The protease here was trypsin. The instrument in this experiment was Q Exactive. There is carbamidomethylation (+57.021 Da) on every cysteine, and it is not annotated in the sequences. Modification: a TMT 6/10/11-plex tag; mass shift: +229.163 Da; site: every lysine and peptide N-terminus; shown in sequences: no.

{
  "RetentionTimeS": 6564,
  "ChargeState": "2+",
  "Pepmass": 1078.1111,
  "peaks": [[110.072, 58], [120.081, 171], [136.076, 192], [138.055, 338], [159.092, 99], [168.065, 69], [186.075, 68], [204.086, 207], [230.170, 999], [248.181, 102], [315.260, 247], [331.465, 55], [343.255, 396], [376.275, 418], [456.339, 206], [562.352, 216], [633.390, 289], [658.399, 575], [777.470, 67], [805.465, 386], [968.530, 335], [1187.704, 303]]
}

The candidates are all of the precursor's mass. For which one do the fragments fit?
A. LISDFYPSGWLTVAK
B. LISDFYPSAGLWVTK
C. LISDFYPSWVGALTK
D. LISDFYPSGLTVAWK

Answer: D

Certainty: 99%
Explained peaks:
intact tag 230.170
b4 658.399
y1 376.275
b1 343.255
b5 805.465
b6 968.530
y9 1187.704
y3 633.390
a1 315.260
y2 562.352
b2 456.339
imm Y 136.076
imm F 120.081
imm W 159.092
a5 777.470